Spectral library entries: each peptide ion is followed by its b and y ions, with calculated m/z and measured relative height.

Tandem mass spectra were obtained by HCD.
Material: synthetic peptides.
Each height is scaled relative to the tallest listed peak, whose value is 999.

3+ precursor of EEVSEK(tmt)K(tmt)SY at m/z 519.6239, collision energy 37
182.081 70 y1
259.092 150 b2
269.113 50 y2
492.318 240 y4(2+)
556.839 210 y5(2+)
600.355 999 y6(2+)
626.371 190 y3
644.879 20 b7(2+)
649.890 440 y7(2+)
714.411 50 y8(2+)

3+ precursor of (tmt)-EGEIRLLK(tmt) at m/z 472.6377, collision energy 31
359.213 30 b1
376.276 160 y1
379.776 10 y4(2+)
407.735 130 b5(2+)
416.234 30 b2
436.318 999 y5(2+)
464.277 20 b6(2+)
489.360 130 y2
520.819 30 b7(2+)
529.350 70 y7(2+)
545.277 549 b3
602.444 130 y3
658.361 40 b4

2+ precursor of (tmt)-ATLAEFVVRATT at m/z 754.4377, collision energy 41
120.066 30 y1
221.113 50 y2
301.207 460 b1
402.255 420 b2
448.251 80 y4
515.339 280 b3
547.320 70 y5
586.376 330 b4
608.866 200 b9(2+)
644.385 50 b10(2+)
646.388 40 y6
715.419 999 b5
793.457 250 y7
862.487 739 b6
922.499 80 y8
961.556 360 b7
993.536 240 y9
1060.624 130 b8
1106.620 110 y10
1207.668 150 y11

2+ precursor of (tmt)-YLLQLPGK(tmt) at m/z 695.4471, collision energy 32
376.276 70 y1
393.234 290 b1
433.297 40 y2
506.318 290 b2
530.350 999 y3
619.402 270 b3
643.434 260 y4
747.460 470 b4
771.493 210 y5
860.544 480 b5
884.577 190 y6
997.661 140 y7
1014.619 20 b7

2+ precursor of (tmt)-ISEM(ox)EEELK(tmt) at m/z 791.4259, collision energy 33
343.254 999 b1
376.276 779 y1
430.286 280 b2
489.360 579 y2
559.329 609 b3
618.402 350 y3
706.364 50 b4
747.445 390 y4
876.488 280 y5
964.449 60 b6
1023.523 120 y6
1093.492 170 b7
1206.576 60 b8
1239.598 380 y8

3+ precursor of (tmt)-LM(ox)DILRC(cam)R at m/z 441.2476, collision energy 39
175.119 100 y1
246.129 10 y3(2+)
302.671 40 y4(2+)
335.150 100 y2
343.254 120 b1
359.213 999 y5(2+)
416.727 60 y6(2+)
490.290 20 b2
604.335 10 y4
605.317 50 b3

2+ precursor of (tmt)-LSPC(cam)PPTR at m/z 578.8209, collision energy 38
175.119 629 y1
276.167 30 y2
343.254 779 b1
364.181 10 y6(2+)
373.219 60 y3
430.286 849 b2
470.272 390 y4
527.339 30 b3
630.303 30 y5
687.370 999 b4
727.356 509 y6
814.388 619 y7

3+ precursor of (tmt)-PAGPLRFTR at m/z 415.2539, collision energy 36
175.119 460 y1
276.167 70 y2
327.223 20 b1
395.240 40 y6(2+)
398.260 180 b2
411.263 120 b6(2+)
423.235 250 y3
423.751 80 y7(2+)
455.282 999 b3
459.269 100 y8(2+)
665.418 70 b5
917.532 30 y8

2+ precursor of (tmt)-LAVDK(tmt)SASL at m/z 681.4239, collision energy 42
219.134 40 y2
343.254 939 b1
414.291 979 b2
493.326 160 b5(2+)
513.360 400 b3
536.842 270 b6(2+)
572.361 210 b7(2+)
615.877 130 b8(2+)
628.387 999 b4
734.461 639 y5
849.488 220 y6
948.556 140 y7
1019.593 320 y8

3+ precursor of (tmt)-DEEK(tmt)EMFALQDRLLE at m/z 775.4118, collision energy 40
148.060 90 y1
261.145 130 y2
345.197 519 b1
474.240 270 b2
480.774 150 b4(2+)
530.330 769 y4
545.295 799 b5(2+)
603.282 270 b3
610.815 579 b6(2+)
645.357 130 y5
684.349 749 b7(2+)
719.868 999 b8(2+)
773.415 160 y6
776.410 380 b9(2+)
840.439 120 b10(2+)
861.477 90 y12(2+)
886.499 170 y7
897.953 360 b11(2+)
925.998 80 y13(2+)
957.536 220 y8
990.519 120 y14(2+)
1104.605 180 y9
1235.645 140 y10
1364.688 70 y11